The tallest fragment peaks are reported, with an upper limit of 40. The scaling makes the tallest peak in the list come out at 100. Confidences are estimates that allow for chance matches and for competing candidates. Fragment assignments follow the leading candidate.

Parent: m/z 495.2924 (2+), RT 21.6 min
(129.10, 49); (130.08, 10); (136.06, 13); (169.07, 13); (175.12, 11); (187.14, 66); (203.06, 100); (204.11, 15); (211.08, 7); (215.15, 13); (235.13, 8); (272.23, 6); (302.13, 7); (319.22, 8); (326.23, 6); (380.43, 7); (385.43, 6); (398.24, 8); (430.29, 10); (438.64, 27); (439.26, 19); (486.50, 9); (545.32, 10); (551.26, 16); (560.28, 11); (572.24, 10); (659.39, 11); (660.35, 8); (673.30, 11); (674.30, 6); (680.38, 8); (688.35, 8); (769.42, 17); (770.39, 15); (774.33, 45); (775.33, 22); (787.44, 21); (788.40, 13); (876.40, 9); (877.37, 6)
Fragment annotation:
203.06	y2
215.15	a2
302.13	y3
430.29	y4
486.50	p-H2O^2
560.28	b5
688.35	b6
769.42	b7-H2O
787.44	b7
788.40	b7+i
Best match: KNFGIKVPS
Posterior probability: 85%
Next best: LPVEPHIGK (prob. 5%)
Mods: none | Chemical formula: C46H76N12O12 | Calculated mass: 988.5706 Da | Precursor mass error: -0.3 ppm | Bond coverage: 3 of 8 | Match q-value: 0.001 | Source protein: Mitochondrial dicarboxylate carrier (SLC25A10, Q9UBX3) | Position in protein: 279-287 | Protein's organism: Homo sapiens

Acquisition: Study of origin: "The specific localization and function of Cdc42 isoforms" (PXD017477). Sampled organism(s): Homo sapiens. Recorded for this sample: strain: HEK; material: cell lysate; extract: GFP-Trap immunoprecipitation, on-bead trypsin/LysC digest; time: 2 days after transfection. Peptides were produced with trypsin as the protease. Fragment spectra were generated by HCD and measured on Orbitrap Fusion. Low-resolution MS/MS; allow 0.5 m/z on fragment masses.